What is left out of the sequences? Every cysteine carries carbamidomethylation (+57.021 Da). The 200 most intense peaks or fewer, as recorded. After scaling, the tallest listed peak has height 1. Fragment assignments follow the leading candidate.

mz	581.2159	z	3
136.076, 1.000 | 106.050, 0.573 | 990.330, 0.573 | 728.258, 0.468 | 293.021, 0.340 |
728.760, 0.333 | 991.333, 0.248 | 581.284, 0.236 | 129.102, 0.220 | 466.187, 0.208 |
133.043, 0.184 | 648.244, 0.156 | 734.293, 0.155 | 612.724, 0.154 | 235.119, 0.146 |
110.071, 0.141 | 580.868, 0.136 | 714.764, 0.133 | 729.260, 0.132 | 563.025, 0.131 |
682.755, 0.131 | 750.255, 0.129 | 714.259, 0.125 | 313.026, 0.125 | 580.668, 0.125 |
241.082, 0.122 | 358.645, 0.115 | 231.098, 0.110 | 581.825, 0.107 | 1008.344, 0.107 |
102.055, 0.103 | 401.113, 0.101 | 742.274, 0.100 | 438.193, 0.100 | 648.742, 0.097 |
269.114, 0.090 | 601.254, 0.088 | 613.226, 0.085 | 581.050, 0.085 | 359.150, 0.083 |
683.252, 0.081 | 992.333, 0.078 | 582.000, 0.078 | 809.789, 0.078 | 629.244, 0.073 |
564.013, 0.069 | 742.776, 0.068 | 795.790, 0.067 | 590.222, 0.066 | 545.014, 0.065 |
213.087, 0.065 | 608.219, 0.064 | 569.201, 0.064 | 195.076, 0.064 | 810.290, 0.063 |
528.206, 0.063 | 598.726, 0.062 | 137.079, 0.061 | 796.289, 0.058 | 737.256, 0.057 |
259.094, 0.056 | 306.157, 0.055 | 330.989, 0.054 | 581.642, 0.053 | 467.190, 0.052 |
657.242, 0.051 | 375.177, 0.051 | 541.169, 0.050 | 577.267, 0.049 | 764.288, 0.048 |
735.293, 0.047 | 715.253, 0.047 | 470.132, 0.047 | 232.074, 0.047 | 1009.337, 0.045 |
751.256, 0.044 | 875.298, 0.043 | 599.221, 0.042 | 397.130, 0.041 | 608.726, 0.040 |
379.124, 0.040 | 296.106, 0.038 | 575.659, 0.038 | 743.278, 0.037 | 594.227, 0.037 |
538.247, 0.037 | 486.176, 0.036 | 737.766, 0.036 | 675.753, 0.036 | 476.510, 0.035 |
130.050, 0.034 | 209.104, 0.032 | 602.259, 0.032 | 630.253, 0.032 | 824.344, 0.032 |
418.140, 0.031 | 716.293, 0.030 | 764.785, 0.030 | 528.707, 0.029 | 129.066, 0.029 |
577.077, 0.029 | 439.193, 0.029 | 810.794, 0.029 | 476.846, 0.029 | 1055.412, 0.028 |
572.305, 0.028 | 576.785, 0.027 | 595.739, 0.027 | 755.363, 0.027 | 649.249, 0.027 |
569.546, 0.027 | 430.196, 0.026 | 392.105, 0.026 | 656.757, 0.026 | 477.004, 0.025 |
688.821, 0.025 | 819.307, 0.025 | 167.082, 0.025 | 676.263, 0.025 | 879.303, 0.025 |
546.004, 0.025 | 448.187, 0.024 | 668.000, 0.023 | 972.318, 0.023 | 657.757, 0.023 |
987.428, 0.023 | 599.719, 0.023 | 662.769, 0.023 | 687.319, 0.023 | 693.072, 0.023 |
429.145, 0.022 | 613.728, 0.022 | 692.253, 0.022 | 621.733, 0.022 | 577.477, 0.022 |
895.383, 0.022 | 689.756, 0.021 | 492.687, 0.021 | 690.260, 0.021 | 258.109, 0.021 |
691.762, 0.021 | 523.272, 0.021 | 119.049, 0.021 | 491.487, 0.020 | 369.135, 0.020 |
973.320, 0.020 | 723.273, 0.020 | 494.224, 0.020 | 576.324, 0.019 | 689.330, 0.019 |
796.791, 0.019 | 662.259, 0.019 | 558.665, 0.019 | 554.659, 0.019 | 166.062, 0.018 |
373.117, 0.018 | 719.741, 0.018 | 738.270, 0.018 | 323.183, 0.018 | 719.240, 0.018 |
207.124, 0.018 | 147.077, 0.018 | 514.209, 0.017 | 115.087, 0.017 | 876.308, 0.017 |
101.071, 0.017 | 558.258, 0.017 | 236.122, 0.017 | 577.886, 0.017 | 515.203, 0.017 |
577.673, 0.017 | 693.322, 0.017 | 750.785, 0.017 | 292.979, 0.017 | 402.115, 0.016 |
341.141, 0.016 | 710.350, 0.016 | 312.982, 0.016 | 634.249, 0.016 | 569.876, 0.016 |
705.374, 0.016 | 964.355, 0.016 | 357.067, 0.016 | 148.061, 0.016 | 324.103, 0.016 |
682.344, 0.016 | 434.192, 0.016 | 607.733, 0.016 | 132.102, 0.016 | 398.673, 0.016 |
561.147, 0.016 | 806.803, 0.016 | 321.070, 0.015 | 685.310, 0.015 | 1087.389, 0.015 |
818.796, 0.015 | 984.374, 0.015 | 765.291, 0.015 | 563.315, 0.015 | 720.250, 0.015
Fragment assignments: 106.050 is y(1) +S | 269.114 is y(2) +Y | 429.145 is y(3) +C | 734.293 is y(6) +PHA | 964.355 is y(8) +DD | 662.259 is y(11)++ +CAK | 742.274 is y(12)++ +C | 806.803 is y(13)++ +E | 259.094 is b(2) +EE | 1008.344 is b(8) | 621.733 is b(10)++ +PH | 657.242 is b(11)++ +A | 737.256 is b(12)++ +C | 818.796 is b(13)++ +Y | 716.293 is y(6)-H2O | 358.645 is y(6)-H2O++ | 241.082 is b(2)-H2O | 401.113 is b(3)-H2O | 561.147 is b(4)-H2O | 875.298 is b(7)-H2O | 990.330 is b(8)-H2O | 1087.389 is b(9)-H2O | 612.724 is b(10)-H2O++ | 648.244 is b(11)-H2O++ | 728.258 is b(12)-H2O++ | 809.789 is b(13)-H2O++ | 102.055 is a(1) | 231.098 is a(2) | 207.124 is int. PH-CO | 209.104 is int. HA | 213.087 is int. DP | 232.074 is int. CA | 235.119 is int. PH | 296.106 is int. CY-CO | 306.157 is int. PHA | 321.070 is int. CC | 324.103 is int. CY | 369.135 is int. HAC | 392.105 is int. CCA | 430.196 is int. AKDD | 466.187 is int. PHAC | 110.071 is imm(H) | 133.043 is imm(C(cam)) | 136.076 is imm(Y) | 137.079 is imm(Y) isotope | 236.122 is int. PH isotope | 359.150 is y(6)-H2O++ isotope | 402.115 is b(3)-H2O isotope | 467.190 is int. PHAC isotope | 613.226 is b(10)-H2O++ isotope | 613.728 is b(10)-H2O++ 2nd isotope | 648.742 is b(11)-H2O++ isotope | 649.249 is b(11)-H2O++ 2nd isotope | 728.760 is b(12)-H2O++ isotope | 729.260 is b(12)-H2O++ 2nd isotope | 735.293 is y(6) isotope | 742.776 is y(12)++ isotope | 743.278 is y(12)++ 2nd isotope | 810.290 is b(13)-H2O++ isotope | 810.794 is b(13)-H2O++ 2nd isotope | 876.308 is b(7)-H2O isotope | 991.333 is b(8)-H2O isotope | 992.333 is b(8)-H2O 2nd isotope
Putative peptide: EECCAKDDPHACYS - 90%
Mods: only the fixed ones
Monoisotopic mass: 1740.6178 Da
Error: +4.6 ppm
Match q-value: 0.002
Protein match: Albumin (ALB, P02769)
Position in protein: 381-394
Observed mass: 1740.626 Da

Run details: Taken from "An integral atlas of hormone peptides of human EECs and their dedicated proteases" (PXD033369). The biological material was derived from Homo sapiens. Human ileum-derived organoids with doxycycline-inducible NEUROG3 were differentiated into enteroendocrine cells to study prohormone processing. CRISPR-Cas9 knockouts of hormone-processing proteases (PCSK1, PCSK2, PCSK1/PCSK2, CPE, CPB1 and others) were compared with parental and wild-type sibling clones by peptidomics of intracellular lysates and stimulated secretomes, in technical triplicates. Sample details: genotype: wild type. Undigested sample; no protease applied. Instrument used: Orbitrap Exploris 480.